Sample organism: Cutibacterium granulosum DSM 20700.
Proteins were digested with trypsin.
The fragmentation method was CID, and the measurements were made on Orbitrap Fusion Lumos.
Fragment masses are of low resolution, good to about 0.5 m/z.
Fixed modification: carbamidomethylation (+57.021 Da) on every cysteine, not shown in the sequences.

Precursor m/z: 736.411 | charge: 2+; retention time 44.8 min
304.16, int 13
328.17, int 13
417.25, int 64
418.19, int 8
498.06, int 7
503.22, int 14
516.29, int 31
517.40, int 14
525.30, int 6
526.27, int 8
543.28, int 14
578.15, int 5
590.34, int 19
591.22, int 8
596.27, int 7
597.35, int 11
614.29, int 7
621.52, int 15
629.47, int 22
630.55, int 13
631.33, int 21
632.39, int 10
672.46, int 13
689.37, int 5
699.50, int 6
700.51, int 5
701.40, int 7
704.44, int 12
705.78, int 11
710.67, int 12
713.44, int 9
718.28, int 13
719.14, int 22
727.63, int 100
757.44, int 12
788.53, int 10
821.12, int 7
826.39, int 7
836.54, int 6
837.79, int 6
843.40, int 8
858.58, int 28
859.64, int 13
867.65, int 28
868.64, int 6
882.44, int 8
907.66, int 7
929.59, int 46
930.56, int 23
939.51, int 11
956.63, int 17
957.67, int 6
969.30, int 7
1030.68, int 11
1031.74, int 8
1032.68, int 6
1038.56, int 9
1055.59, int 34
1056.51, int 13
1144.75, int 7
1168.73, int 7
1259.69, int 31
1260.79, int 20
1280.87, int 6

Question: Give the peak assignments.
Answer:
  304.16 y2
  417.25 y3
  516.29 y4
  629.47 y5
  757.44 y6
  858.58 y7
  929.59 y8
  1030.68 y9
  1144.75 y10
  1259.69 y11
  328.17 b3
  543.28 b5
  614.29 b6
  843.40 b8
  956.63 b9
  1055.59 b10
  1168.73 b11
  621.52 y11-H2O^2
  525.30 b5-H2O
  526.27 b5-NH3
  596.27 b6-H2O
  597.35 b6-NH3
  826.39 b8-NH3
  939.51 b9-NH3
  1038.56 b10-NH3
  727.63 precursor-H2O^2
  418.19 y3+i
  517.40 y4+i
  859.64 y7+i
  930.56 y8+i
  957.67 b9+i
  1031.74 y9+i
  1056.51 b10+i
  1260.79 y11+i

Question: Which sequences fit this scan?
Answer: IVDNTATQIVLER
Assignment confidence: 0.99
Alternative assignments: none